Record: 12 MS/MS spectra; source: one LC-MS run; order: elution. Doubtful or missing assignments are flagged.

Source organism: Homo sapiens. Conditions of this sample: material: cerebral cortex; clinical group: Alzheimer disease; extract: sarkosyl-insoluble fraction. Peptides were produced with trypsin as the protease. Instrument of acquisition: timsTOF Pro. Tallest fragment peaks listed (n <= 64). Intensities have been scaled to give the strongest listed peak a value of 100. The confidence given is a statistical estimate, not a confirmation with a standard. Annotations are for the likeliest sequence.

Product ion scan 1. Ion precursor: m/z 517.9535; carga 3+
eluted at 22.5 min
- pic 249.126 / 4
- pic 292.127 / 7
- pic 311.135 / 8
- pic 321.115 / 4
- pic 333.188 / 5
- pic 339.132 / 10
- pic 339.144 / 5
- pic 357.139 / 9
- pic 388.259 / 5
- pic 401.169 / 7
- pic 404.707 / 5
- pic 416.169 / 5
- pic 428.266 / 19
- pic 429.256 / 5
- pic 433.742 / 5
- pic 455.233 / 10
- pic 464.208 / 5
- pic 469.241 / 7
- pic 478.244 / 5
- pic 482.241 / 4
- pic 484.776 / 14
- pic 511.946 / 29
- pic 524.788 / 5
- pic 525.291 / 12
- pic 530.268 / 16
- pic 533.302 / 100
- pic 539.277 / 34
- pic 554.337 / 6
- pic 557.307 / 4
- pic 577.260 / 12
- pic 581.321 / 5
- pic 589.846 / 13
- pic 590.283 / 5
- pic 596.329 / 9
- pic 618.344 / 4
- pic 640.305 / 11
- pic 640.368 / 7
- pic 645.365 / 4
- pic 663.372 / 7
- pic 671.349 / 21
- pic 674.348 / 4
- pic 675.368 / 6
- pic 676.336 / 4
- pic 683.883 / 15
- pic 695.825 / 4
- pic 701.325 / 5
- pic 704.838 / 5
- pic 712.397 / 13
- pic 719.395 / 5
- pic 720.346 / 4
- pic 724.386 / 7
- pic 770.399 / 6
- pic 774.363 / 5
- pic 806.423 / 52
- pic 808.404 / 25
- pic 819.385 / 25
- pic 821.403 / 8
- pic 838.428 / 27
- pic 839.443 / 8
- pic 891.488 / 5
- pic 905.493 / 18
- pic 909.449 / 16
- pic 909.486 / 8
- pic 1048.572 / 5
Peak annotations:
m/z 357.139: b4-NH3
m/z 469.241: b5-H2O
m/z 484.776: y8++
m/z 511.946: precursor-H2O+++
m/z 524.788: y9-NH3++
m/z 525.291: y4-NH3
m/z 533.302: y9++
m/z 589.846: y10++
m/z 596.329: y5-NH3
m/z 640.368: y11++
m/z 675.368: y12-NH3++
m/z 683.883: y12++
m/z 712.397: y13++
m/z 724.386: y6-NH3
m/z 838.428: y7-NH3
m/z 1048.572: y9-NH3
Best candidate: QGSTIPINQARPNR
Match probability: 90%
Precursor error: +7.0 ppm; Order not shown by the fragments: I7-R14

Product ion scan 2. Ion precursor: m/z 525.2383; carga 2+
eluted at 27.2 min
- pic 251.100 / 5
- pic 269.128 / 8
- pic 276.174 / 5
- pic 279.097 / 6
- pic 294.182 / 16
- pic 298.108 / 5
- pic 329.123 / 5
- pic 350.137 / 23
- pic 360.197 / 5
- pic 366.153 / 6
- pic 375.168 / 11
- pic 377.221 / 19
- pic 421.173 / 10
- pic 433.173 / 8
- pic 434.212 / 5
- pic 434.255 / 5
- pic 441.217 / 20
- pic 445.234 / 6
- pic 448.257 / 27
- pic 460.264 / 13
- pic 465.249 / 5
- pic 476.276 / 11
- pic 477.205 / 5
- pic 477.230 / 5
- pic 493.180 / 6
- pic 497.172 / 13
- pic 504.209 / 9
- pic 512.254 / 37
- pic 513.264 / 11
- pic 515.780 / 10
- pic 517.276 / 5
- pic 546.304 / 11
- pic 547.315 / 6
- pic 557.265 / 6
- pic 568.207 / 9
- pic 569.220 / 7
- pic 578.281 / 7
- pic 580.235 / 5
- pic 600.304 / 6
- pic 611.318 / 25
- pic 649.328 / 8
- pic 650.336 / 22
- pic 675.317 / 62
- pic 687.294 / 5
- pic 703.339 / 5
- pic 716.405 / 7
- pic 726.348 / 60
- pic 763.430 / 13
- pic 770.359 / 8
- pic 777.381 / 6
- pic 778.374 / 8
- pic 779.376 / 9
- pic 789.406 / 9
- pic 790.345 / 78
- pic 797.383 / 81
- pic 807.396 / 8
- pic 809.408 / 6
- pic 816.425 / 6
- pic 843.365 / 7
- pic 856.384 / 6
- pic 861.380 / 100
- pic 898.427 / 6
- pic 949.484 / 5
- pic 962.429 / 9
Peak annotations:
m/z 294.182: y2
m/z 350.137: int(ADY)
m/z 377.221: y3-CH4SO
m/z 421.173: int(ADYA)
m/z 441.217: y3
m/z 448.257: y4-CH4SO
m/z 497.172: int(DYAM[Oxidation])
m/z 512.254: y4
m/z 611.318: y5-CH4SO
m/z 675.317: y5
m/z 726.348: y6-CH4SO
m/z 790.345: y6
m/z 797.383: y7-CH4SO
m/z 843.365: y7-H2O
m/z 861.380: y7
m/z 898.427: y8-CH4SO
m/z 962.429: y8
Best candidate: STADYAM[Oxidation]FK
Match probability: 99%
Precursor error: +8.1 ppm; Taxon: Homo sapiens; Order not shown by the fragments: F8-K9

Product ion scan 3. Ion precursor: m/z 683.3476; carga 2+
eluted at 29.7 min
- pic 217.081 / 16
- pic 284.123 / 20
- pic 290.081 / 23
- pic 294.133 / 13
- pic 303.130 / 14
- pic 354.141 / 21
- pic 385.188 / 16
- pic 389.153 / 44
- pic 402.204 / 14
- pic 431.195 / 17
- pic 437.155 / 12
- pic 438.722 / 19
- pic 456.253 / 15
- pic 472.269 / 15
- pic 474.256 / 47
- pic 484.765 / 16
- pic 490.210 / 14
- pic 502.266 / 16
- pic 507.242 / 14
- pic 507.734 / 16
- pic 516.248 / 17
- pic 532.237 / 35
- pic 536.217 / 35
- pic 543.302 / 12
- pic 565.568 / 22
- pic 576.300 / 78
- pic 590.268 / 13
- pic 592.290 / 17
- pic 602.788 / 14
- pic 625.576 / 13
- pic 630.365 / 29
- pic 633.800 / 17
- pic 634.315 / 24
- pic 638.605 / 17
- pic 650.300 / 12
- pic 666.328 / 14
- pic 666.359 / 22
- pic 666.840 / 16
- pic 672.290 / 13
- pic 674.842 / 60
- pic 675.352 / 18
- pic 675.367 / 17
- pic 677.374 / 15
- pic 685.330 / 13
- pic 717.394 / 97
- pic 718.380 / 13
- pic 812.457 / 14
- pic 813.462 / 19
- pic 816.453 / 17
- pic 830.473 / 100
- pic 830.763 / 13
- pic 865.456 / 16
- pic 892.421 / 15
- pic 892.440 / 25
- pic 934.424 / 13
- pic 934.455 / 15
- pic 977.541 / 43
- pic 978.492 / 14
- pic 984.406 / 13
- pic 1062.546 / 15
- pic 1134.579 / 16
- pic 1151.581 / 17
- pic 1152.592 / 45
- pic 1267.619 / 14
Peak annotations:
m/z 290.081: int(DC[Propionamide])
m/z 389.153: b3
m/z 456.253: y4-H2O
m/z 474.256: y4
m/z 536.217: b4
m/z 576.300: y9++
m/z 630.365: y5
m/z 633.800: y10++
m/z 674.842: precursor-NH3++
m/z 717.394: y6
m/z 812.457: y7-H2O
m/z 813.462: y7-NH3
m/z 830.473: y7
m/z 892.440: b7
m/z 977.541: y8
m/z 1134.579: y9-NH3
m/z 1151.581: y9
Best candidate: VDC[Propionamide]FLSRPTEK
Match probability: 99%
Precursor error: +3.5 ppm; Order not shown by the fragments: P8-K11

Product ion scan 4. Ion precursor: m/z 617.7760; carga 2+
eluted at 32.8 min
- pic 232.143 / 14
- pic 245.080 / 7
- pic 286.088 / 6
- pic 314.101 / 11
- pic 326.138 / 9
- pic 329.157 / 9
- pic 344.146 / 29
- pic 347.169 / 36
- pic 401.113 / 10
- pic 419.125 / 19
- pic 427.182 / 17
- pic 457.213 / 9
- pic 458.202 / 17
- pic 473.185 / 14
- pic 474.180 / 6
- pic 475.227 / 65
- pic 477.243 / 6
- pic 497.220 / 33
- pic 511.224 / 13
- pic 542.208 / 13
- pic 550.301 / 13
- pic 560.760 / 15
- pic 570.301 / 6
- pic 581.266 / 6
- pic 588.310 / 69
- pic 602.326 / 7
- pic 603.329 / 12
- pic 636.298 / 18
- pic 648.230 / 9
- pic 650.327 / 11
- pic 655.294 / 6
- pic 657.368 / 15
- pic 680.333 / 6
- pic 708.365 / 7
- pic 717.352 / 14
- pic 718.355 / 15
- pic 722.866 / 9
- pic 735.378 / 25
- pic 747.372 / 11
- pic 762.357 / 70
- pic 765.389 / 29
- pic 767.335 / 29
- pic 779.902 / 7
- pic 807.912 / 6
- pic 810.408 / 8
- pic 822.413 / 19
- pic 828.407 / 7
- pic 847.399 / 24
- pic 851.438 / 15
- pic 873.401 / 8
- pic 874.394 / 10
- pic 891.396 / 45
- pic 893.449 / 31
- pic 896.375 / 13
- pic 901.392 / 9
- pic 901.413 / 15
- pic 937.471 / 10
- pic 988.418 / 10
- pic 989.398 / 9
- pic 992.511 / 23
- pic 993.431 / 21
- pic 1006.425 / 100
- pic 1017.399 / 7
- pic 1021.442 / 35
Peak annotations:
m/z 232.143: y2
m/z 326.138: b3-H2O
m/z 329.157: y3-H2O
m/z 344.146: b3
m/z 347.169: y3
m/z 401.113: int(DEC[Propionamide]-H2O)
m/z 419.125: int(DEC[Propionamide])
m/z 457.213: y4-H2O
m/z 458.202: y4-NH3
m/z 473.185: b4
m/z 475.227: y4
m/z 588.310: y5
m/z 762.357: y6
m/z 873.401: y7-H2O
m/z 891.396: y7
m/z 988.418: y8-H2O
m/z 989.398: y8-NH3
m/z 1006.425: y8
Best candidate: DIDEC[Propionamide]LQN[Deamidated]GR
Match probability: 98%
Precursor error: +6.4 ppm; Taxon: Homo sapiens; Order not shown by the fragments: D1-I2, G9-R10

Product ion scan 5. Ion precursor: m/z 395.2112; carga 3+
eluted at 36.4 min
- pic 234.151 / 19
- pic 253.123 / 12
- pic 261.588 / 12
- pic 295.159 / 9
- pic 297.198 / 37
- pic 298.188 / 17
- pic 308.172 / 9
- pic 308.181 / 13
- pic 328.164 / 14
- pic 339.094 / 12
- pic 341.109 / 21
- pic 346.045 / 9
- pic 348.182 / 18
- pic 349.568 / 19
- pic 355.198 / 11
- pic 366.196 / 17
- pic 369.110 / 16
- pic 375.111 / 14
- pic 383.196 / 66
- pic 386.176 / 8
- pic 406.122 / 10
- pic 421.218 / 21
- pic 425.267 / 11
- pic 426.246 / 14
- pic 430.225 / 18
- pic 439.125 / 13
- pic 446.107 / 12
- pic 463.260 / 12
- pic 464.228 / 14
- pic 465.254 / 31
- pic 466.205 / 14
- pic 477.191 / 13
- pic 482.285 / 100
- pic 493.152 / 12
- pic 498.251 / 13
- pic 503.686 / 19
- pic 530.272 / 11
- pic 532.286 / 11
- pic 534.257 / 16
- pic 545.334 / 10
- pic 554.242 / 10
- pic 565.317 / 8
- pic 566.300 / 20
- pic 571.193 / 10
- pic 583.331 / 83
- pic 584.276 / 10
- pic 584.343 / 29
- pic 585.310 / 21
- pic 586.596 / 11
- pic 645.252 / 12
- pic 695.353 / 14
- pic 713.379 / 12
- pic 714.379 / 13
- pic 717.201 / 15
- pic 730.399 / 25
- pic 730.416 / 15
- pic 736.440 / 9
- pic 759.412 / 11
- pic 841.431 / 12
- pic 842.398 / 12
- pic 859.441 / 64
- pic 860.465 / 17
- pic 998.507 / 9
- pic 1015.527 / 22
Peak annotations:
m/z 308.172: int(GLH)
m/z 421.218: y7-H2O++
m/z 430.225: y7++
m/z 465.254: y4-NH3
m/z 482.285: y4
m/z 565.317: y5-H2O
m/z 566.300: y5-NH3
m/z 583.331: y5
m/z 713.379: y6-NH3
m/z 730.399: y6
m/z 841.431: y7-H2O
m/z 859.441: y7
m/z 998.507: y9-NH3
m/z 1015.527: y9
Best candidate: APGVEFTGLHR
Match probability: 99%
Precursor error: -2.3 ppm; Taxon: Homo sapiens; Order not shown by the fragments: A1-P2, G3-V4, G8-R11

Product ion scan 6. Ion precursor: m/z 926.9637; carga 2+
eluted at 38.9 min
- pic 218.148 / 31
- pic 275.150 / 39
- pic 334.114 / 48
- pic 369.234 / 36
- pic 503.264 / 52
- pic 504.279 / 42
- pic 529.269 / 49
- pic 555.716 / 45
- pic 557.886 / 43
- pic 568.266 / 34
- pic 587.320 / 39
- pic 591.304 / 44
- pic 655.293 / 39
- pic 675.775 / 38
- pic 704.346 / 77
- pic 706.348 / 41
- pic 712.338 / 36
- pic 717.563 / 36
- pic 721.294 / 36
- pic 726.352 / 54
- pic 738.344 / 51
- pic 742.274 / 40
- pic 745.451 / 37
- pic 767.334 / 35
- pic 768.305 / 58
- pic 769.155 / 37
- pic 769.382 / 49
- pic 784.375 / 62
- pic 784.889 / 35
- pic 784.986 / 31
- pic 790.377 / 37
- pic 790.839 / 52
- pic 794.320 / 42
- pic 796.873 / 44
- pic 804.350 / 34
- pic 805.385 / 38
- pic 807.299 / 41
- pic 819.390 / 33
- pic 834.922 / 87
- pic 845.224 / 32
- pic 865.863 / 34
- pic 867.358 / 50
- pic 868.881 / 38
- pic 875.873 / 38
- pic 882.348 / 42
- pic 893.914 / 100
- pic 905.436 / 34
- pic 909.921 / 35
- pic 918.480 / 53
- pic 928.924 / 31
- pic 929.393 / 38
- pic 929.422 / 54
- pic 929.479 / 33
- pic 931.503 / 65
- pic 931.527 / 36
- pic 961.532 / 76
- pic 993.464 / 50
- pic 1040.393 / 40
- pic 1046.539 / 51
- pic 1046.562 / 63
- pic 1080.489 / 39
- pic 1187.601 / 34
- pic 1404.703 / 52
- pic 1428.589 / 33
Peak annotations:
m/z 706.348: b6
m/z 745.451: y6
m/z 784.375: y13++
m/z 790.377: b7-NH3
m/z 931.527: y8
m/z 1046.539: y9
m/z 1404.703: y12
Best candidate: SVVYQETN[Deamidated]GETRVEIK
Match probability: 25%
Other contenders: STESSIGSGKTSGSRTPGR with an M+1 precursor (5%); anything else (70%)
The fragments do not clearly separate these candidates.

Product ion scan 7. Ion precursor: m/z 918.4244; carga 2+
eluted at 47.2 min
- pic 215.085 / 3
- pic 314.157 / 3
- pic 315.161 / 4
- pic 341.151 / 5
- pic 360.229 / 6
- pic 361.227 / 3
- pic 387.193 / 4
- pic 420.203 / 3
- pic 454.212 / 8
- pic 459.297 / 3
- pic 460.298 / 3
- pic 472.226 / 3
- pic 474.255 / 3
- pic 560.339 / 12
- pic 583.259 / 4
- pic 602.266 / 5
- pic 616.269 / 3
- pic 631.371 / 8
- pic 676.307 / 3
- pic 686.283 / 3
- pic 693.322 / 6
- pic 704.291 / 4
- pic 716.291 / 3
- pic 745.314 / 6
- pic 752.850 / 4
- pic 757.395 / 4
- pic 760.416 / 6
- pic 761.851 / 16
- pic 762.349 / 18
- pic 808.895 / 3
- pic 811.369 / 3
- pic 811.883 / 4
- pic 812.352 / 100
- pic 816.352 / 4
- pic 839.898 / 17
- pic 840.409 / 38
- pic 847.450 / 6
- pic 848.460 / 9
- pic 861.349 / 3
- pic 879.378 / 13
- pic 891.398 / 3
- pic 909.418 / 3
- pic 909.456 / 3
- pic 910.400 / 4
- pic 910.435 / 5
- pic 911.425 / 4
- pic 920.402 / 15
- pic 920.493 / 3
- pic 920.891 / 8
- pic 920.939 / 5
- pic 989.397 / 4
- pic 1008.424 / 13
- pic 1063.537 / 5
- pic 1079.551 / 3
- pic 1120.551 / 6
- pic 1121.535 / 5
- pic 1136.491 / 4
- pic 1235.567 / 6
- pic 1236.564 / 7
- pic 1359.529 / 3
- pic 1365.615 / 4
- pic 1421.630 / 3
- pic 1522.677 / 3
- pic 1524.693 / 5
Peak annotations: nothing assigned
Best candidate: no confident match

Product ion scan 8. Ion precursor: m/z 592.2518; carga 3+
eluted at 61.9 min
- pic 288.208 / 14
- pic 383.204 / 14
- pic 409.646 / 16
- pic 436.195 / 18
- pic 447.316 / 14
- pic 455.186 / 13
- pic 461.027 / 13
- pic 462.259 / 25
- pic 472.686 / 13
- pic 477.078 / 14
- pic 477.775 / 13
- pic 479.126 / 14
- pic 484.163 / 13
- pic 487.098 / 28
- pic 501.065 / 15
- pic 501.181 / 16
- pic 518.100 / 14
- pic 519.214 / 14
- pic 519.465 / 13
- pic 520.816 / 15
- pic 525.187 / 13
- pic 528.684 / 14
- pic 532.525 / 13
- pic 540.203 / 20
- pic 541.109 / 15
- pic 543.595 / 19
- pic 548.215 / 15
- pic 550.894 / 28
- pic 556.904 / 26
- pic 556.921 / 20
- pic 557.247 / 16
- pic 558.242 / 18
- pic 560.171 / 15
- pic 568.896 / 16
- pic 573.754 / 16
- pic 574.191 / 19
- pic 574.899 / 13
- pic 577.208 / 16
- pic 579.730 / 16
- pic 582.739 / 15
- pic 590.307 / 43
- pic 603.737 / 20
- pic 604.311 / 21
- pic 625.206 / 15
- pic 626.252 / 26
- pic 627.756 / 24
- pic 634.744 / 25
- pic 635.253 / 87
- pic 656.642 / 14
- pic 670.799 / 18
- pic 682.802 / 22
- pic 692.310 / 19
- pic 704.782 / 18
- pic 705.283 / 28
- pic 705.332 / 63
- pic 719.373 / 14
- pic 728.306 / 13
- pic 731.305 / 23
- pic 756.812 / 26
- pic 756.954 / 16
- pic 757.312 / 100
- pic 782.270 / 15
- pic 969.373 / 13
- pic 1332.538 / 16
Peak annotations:
m/z 288.208: y2
m/z 577.208: y9-H2O++
m/z 590.307: y4
m/z 604.311: b5
m/z 634.744: y10++
m/z 705.332: y5
m/z 756.812: y12++
Best candidate: YVMLPVADQDQC[Propionamide]IR plus an iron(III) ion in place of three protons (+52.911 Da), site not determined
Match probability: 40%
Other contenders: anything else (60%)

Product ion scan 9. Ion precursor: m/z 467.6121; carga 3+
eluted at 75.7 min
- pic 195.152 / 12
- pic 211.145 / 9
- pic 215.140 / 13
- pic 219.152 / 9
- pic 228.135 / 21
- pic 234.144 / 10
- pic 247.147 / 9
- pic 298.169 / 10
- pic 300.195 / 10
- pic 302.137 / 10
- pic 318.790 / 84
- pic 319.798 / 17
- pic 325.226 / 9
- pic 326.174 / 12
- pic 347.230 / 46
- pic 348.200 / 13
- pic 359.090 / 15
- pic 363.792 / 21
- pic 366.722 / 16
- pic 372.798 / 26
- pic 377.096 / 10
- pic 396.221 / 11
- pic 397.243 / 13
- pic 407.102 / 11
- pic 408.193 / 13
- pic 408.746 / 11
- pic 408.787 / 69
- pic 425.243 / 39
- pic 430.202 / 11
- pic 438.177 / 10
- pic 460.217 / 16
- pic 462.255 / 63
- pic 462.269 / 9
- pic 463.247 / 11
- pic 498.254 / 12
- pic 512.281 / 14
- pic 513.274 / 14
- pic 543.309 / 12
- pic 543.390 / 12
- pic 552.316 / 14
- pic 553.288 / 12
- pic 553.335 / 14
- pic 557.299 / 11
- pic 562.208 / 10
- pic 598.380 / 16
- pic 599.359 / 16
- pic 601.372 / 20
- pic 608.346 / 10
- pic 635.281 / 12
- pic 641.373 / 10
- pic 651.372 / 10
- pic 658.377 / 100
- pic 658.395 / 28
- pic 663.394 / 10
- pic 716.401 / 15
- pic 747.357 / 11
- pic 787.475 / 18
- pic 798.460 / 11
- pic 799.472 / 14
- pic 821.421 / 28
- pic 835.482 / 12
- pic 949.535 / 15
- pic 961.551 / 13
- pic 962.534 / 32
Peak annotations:
m/z 228.135: b2
m/z 234.144: y2
m/z 347.230: y3
m/z 462.255: y4
m/z 543.309: y5-H2O
m/z 651.372: y11++
Best candidate: VQIQN[Deamidated]KKVDISK
Match probability: 20%
Other contenders: VQIQ[Deamidated]NKKVDISK (5%); anything else (75%)

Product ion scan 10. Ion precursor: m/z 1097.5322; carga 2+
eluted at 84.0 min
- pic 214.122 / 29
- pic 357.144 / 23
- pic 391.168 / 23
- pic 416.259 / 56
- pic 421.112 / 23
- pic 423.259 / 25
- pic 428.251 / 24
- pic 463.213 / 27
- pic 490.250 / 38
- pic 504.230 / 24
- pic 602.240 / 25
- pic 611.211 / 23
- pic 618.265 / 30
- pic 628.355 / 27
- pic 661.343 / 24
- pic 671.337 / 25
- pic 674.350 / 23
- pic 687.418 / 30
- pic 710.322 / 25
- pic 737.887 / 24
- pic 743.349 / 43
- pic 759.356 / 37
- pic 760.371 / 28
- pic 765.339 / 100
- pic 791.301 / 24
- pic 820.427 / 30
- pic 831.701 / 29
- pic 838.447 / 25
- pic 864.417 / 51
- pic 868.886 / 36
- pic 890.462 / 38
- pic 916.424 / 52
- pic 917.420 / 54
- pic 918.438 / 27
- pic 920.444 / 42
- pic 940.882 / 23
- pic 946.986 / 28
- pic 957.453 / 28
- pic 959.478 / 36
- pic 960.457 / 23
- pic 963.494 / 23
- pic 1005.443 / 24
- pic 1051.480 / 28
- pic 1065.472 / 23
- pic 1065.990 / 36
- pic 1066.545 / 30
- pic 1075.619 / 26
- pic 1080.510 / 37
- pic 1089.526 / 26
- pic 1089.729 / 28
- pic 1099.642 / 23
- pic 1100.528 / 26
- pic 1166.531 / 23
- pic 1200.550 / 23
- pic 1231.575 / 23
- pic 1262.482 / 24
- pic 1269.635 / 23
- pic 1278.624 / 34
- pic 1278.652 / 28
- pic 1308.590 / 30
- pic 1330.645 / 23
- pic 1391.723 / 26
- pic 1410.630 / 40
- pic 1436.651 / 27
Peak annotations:
m/z 214.122: b2
m/z 490.250: y4
m/z 618.265: b6
m/z 765.339: y7
m/z 864.417: y8
m/z 916.424: b9
m/z 917.420: b9 isotope
m/z 963.494: y9
m/z 1231.575: b12
m/z 1278.652: y12
m/z 1330.645: b13
m/z 1391.723: y13
Best candidate: VNAAM[Oxidation]N[Deamidated]GQLPFAVVGSMDEVK
Match probability: 80%
Other contenders: anything else (20%)

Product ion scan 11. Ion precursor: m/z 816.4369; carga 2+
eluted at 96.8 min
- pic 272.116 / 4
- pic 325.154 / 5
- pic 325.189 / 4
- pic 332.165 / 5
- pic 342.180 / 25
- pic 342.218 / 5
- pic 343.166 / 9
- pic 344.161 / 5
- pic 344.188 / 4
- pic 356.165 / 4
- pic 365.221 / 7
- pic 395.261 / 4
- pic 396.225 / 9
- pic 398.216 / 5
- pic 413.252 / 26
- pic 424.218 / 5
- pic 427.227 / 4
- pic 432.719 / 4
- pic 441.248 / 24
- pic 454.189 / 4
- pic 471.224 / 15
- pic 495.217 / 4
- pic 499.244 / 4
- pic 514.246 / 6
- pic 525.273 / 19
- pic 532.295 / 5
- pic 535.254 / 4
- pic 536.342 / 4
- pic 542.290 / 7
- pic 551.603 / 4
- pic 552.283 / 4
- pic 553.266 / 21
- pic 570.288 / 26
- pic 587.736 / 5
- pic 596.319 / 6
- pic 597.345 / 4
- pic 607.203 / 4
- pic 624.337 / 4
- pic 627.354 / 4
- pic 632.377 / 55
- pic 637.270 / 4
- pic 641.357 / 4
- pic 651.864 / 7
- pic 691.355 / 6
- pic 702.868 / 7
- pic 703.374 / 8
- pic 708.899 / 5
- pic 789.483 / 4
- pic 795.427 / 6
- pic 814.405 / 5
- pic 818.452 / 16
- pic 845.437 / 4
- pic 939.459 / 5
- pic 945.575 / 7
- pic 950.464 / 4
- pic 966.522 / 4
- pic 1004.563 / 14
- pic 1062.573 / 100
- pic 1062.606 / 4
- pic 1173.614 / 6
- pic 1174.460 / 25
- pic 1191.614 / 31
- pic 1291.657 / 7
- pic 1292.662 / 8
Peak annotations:
m/z 325.154: b4-NH3
m/z 342.180: b4
m/z 365.221: y3
m/z 413.252: a5
m/z 424.218: b5-NH3
m/z 441.248: b5
m/z 542.290: a6
m/z 552.283: b6-H2O
m/z 553.266: b6-NH3
m/z 570.288: b6
m/z 596.319: y10++
m/z 632.377: y6
m/z 702.868: y12++
m/z 703.374: y12++ isotope
m/z 814.405: b8
m/z 818.452: y7
m/z 1062.573: y9
m/z 1173.614: y10-H2O
m/z 1191.614: y10
Best candidate: AGVNVEPFWPGLFAK
Match probability: 99%
Precursor error: +5.2 ppm; Taxon: Homo sapiens; Order not shown by the fragments: A1-V3, P7-F8, P10-L12, F13-K15

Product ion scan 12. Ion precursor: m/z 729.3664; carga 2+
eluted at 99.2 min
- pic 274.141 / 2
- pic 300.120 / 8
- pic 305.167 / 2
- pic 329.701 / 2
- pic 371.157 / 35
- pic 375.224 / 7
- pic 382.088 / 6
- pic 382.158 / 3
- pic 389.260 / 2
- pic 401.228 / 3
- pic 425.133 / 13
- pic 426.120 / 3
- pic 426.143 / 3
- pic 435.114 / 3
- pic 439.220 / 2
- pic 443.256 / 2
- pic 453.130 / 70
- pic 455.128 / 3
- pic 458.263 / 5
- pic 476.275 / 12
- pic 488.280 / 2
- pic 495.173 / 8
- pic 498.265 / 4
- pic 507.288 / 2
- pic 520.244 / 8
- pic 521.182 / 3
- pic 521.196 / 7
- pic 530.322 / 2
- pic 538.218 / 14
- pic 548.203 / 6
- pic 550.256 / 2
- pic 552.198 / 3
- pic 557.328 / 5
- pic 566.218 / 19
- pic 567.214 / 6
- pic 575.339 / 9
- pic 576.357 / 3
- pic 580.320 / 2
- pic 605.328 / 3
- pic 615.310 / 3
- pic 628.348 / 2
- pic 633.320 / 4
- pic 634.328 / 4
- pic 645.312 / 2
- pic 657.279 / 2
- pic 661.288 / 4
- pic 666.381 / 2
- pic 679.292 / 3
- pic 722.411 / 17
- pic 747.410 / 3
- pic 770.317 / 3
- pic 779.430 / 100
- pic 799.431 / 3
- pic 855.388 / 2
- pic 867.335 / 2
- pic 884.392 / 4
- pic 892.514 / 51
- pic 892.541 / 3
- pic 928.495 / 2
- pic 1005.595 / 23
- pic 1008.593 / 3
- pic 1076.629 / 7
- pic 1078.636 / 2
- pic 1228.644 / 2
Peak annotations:
m/z 375.224: y3
m/z 382.088: b3
m/z 425.133: a4
m/z 435.114: b4-H2O
m/z 453.130: b4
m/z 458.263: y4-H2O
m/z 476.275: y4
m/z 538.218: a5
m/z 548.203: b5-H2O
m/z 557.328: y5-H2O
m/z 566.218: b5
m/z 575.339: y5
m/z 661.288: b6-H2O
m/z 679.292: b6
m/z 722.411: y6
m/z 779.430: y7
m/z 892.514: y8
m/z 1005.595: y9
m/z 1076.629: y10
Best candidate: TEC[Trioxidation]ALLGFVTDLK
Match probability: 85%
Other contenders: anything else (15%)
Precursor error: +4.3 ppm; Taxon: Homo sapiens; Order not shown by the fragments: T1-C3, D11-K13